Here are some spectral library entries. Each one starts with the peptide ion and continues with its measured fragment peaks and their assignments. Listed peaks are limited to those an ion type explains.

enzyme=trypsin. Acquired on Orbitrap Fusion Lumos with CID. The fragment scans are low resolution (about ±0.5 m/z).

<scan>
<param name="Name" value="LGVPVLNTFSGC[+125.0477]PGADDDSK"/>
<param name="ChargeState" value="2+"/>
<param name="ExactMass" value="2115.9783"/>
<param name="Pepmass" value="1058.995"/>
<Mz>632.2 804.1 923.3 924.3 941.3 993.6 1028.4 1032.3 1085.5 1176.4 1296.5 1313.5 1323.5 1424.5 1538.5 1651.4 1847.7</Mz>
<int>4 41 4 100 4 9 7 10 4 23 5 12 24 6 29 16 5</int>
<assignment>"y6-H2O" "y8" "b9-H2O" "y17 2+ or b9-NH3" "b9" "y19-H2O 2+" "b10" "y9" "b11" "y11" "b12-NH3" "b12" "y12" "y13" "y14" "y15" "y17"</assignment>
</scan>
Estimated confidence: 0.99

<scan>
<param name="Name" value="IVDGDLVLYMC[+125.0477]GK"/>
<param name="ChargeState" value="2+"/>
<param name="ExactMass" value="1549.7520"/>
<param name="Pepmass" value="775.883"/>
<Mz>432.1 563.0 613.1 712.3 726.1 766.6 839.1 938.3 939.3 988.3 1051.3 1166.3 1223.4 1338.5</Mz>
<int>14 37 22 43 58 43 54 54 11 27 24 14 9 100</int>
<assignment>"y3" "y4" "b6" "b7" "y5" "prec-H2O 2+" "y6" "y7" "y7 13C" "b9" "y8" "y9" "y10" "y11"</assignment>
</scan>
Estimated confidence: 0.99

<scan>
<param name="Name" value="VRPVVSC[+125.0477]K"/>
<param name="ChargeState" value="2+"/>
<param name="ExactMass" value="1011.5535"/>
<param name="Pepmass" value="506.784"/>
<Mz>239.1 256.3 335.0 375.1 452.2 462.0 497.7 523.3 551.2 552.1 638.0 757.2 866.2 867.3</Mz>
<int>26 11 6 18 15 24 100 8 39 6 46 56 40 4</int>
<assignment>"b2-NH3" "b2" "b3-H2O" "y2" "b4" "y3" "prec-H2O 2+" "a5" "b5" "b5 13C" "b6" "y6" "b7" "b7 13C"</assignment>
</scan>
Estimated confidence: 0.99